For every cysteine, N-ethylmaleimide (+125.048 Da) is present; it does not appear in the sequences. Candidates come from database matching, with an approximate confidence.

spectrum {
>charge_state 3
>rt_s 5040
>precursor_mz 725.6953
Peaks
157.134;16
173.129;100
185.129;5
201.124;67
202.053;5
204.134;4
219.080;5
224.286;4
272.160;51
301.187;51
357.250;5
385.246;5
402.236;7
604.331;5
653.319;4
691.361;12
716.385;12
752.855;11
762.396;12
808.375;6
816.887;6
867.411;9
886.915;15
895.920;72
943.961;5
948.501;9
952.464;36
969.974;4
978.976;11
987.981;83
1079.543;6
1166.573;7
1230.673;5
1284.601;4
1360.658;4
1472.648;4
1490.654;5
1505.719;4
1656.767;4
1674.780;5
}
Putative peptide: TVAIGTQGSGHSMSVASTTTPGK
Certainty: 0.99
Calculated mass: 2174.0637 Da
Share of listed intensity explained: 91%
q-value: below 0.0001
From protein: Lysine-specific demethylase 5 (Kdm5, Q9VMJ7)
Residues: 1808-1830
Taxon: Drosophila melanogaster
Neutral mass: 2174.064 Da
Peak assignments:
157.134  internal AI-CO
173.129  a2
185.129  internal AI
201.124  b2
204.134  y2
219.080  internal SM
272.160  b3
301.187  y3
357.250  a4
385.246  b4
402.236  y4
604.331  y6
691.361  y7
752.855  y16++
762.396  y8
808.375  y17-NH3++
816.887  y17++
867.411  y18++
886.915  y19-H2O++
895.920  y19++
948.501  y10
952.464  y20++
978.976  y21-H2O++
987.981  y21++
1079.543  y11
1166.573  y12
1360.658  y14

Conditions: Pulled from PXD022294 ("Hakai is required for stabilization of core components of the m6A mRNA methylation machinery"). Derived from Drosophila melanogaster. Sample details: strain: S2R+; material: cells; genotype: control knockdown (lacZ dsRNA). The peptides result from digestion with trypsin. Precursors were fragmented using HCD; instrument: Q Exactive Plus.